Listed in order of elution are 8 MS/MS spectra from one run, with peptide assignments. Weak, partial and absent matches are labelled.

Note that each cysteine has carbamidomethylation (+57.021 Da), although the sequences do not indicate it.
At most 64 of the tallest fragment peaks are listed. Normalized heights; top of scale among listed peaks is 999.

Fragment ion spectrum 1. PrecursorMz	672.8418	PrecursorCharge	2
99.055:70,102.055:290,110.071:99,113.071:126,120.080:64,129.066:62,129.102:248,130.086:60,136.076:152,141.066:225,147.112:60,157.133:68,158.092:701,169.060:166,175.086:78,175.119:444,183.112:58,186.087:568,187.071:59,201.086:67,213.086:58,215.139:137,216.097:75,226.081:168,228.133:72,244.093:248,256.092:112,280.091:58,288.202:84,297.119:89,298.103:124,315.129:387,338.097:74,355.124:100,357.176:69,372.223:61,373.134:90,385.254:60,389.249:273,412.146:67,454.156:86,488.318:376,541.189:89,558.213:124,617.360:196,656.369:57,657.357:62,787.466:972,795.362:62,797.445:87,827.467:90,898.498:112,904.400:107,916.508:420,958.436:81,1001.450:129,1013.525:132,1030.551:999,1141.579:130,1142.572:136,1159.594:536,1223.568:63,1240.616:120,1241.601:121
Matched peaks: no assignments
Leading candidate: unidentified

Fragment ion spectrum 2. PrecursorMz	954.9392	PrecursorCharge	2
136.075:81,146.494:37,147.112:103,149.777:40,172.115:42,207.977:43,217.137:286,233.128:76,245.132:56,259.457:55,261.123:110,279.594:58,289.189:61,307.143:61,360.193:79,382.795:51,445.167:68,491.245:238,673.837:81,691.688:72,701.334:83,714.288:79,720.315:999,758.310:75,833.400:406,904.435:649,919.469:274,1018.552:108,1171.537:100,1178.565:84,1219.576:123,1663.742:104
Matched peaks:
mz,ion
147.112,y1 +K
491.245,y4 +TNE
720.315,y7 +GGD
833.400,y8 +I
904.435,y9 +A
1219.576,y12 +DSI
1663.742,y16
245.132,b2 +MI
1171.537,b11-NH3
217.137,a2
445.167,internal-DSNQ
Leading candidate: MIDSNQDSIAIGGDTNEK with an M+1 precursor
P(correct): 90%
Not ruled out: n/a
Modified residues: none
Formula: C76H126N22O33S
Share of listed intensity explained: 65%
Residues whose order the peaks leave open: M1-I2, D3-Q6, D7-I9, G12-D14, T15-E17

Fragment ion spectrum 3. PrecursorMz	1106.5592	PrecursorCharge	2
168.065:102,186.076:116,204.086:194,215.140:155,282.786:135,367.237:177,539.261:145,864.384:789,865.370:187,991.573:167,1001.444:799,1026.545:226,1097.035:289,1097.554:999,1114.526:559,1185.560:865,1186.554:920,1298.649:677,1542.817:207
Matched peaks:
mz,ion
864.384,y7
1001.444,y8 +H
1114.526,y9 +L
1185.560,y10 +A
1298.649,y11 +I
1026.545,b9
215.140,a2
1097.554,precursor-NH3²⁺
1186.554,y10 13C
Leading candidate: EIGLEQDKIALHGCAIQCR with an M+1 precursor
P(correct): 90%
Not ruled out: n/a
Modified residues: only the fixed ones
Formula: C92H155N29O30S2
Share of listed intensity explained: 78%
From protein: pyruvate carboxylase (MEDL_25754, A0A8S3RTJ0)
Residues whose order the peaks leave open: E1-K8, G13-R19

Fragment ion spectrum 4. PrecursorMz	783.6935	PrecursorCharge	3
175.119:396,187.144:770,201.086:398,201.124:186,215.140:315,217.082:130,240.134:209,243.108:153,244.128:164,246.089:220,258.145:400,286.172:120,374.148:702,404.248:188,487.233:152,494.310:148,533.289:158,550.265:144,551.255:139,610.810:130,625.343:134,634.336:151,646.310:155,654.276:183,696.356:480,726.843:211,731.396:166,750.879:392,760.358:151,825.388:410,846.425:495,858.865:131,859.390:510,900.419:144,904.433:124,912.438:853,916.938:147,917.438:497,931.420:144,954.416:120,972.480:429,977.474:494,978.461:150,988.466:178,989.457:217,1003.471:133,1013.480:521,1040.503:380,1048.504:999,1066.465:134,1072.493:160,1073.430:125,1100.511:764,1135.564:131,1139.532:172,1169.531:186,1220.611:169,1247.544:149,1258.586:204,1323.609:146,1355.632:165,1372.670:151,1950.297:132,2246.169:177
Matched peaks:
mz,ion
404.248,y3 +KEK
533.289,y4 +E
696.356,y5 +Y
825.388,y6 +E
912.438,y7 +S
1013.480,y8 +T
1100.511,y9 +S
1247.544,y10 +M[Oxidation]
931.420,y15²⁺
246.089,b2 +MN
374.148,b3 +Q
487.233,b4 +I
859.390,b7 +KDE
972.480,b8 +I
258.145,y2-H2O
858.865,y14-NH3²⁺
Leading candidate: MNQIKDEIEM[Oxidation]STSEYEKEK with an M+1 precursor
P(correct): 99%
Not ruled out: n/a
Modified residues: oxidation on M10
Formula: C97H158N24O39S2
Share of listed intensity explained: 36%
From protein: Heat shock protein 60 (MEDL_10529, A0A8S3QF81)
Residues whose order the peaks leave open: M1-N2, K5-E7, K17-K19

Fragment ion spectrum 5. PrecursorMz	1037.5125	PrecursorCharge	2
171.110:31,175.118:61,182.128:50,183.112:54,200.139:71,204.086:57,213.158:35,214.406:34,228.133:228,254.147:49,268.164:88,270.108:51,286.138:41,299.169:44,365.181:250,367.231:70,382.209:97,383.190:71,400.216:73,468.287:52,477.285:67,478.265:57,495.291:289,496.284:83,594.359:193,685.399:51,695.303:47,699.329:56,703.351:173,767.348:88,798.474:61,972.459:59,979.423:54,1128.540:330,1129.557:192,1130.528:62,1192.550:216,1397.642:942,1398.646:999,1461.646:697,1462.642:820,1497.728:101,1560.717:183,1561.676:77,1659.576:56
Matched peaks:
mz,ion
175.118,y1 +R
767.348,y6
979.423,y8 +PD
1192.550,y11 +GVG
1461.646,y14 +PGD
1560.717,y15 +V
228.133,b2 +QV
299.169,b3 +A
400.216,b4 +T
703.351,y6-CH4SO
1128.540,y11-CH4SO
1397.642,y14-CH4SO
382.209,b4-H2O
383.190,b4-NH3
495.291,b5-H2O
594.359,b6-H2O
200.139,a2
254.147,internal-VPG
270.108,internal-PGD
367.231,internal-LVPG
1398.646,y14-CH4SO 13C
1462.642,y14 13C
Leading candidate: QVATLVPGDGVGPDMM[Oxidation]NSLR with an M+1 precursor
P(correct): 45%
Not ruled out: QVATLVPGDGVGPDM[Oxidation]MNSLR with an M+1 precursor (confidence 40%)
From protein: Isocitrate dehydrogenase [NAD] subunit, mitochondrial (MEDL_6289, A0A8S3Q4Y3)

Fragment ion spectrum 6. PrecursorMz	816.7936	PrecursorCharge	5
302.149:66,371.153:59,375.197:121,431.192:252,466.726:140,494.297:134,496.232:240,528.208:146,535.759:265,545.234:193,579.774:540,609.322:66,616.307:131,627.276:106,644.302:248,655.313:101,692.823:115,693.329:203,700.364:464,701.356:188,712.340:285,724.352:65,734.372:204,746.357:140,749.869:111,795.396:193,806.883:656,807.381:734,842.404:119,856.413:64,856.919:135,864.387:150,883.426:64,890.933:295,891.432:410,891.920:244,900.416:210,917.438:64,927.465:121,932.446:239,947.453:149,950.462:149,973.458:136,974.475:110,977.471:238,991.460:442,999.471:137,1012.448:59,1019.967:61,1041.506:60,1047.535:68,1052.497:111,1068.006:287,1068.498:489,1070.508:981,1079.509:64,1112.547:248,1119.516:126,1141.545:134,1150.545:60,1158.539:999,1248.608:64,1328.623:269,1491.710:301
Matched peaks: no assignments
Leading candidate: unassigned

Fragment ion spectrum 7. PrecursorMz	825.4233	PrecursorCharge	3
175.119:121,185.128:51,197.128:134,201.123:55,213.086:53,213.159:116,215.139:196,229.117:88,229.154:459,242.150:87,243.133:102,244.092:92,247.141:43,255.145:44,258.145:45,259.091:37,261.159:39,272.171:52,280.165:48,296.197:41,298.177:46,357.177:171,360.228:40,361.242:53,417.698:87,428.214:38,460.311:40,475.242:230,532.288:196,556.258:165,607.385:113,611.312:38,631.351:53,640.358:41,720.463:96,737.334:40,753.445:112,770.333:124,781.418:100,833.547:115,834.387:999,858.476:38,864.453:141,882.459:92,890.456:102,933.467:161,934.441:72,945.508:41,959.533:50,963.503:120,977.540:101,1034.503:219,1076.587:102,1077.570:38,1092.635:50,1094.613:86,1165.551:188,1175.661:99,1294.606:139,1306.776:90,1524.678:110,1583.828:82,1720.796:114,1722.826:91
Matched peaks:
mz,ion
175.119,y1 +R
475.242,y3 +YH
737.334,y5 +FD
834.387,y6 +P
417.698,y6²⁺
1034.503,y8 +TV
1165.551,y9 +M
1524.678,y12 +TEE
1720.796,y14 +PV
185.128,b2 +LA
753.445,b7
280.165,internal-PVT-H2O
296.197,internal-VPV
298.177,internal-PVT
357.177,internal-LQD
428.214,internal-ALQD
556.258,internal-PVTEE
Leading candidate: LALQDLVPVTEEMTVPFDYHR with an M+1 precursor
P(correct): 99%
Not ruled out: n/a
Modified residues: none
Formula: C112H173N27O34S
Share of listed intensity explained: 39%
From protein: Vigilin (MEDL_42451, A0A8S3T7P4)
Residues whose order the peaks leave open: L1-A2, L3-V7, P8-V9, T10-E12, T14-V15, F17-D18, Y19-H20

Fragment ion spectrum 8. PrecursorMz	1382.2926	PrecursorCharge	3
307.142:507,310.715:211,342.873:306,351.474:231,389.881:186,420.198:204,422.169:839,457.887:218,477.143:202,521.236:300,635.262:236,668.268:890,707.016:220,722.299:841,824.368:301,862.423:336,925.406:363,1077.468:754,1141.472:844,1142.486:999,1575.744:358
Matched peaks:
mz,ion
307.142,y2 +CK
422.169,y3 +D
521.236,y4 +V
668.268,y5 +M[Oxidation]
824.368,y7 +GV
925.406,y8 +T
1141.472,y10 +TD
635.262,b6
722.299,b7 +S
1575.744,b15
Leading candidate: ADPTSYSPLTDNLEAYLQFYENQNQVTDTGVM[Oxidation]VDCK with an M+2 precursor
P(correct): 75%
Not ruled out: n/a

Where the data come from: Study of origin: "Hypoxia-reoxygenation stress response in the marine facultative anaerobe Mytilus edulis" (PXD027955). The sample was obtained from Mytilus edulis. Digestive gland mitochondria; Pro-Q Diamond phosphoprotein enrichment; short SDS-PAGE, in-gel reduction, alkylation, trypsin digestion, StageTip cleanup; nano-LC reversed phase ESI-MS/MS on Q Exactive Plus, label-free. Experimental condition: material: digestive gland mitochondria; extract: phosphoprotein enrichment; treatment: hypoxia-reoxygenation (10 min anoxia, 15 min reoxygenation). The peptides come from proteins digested with trypsin.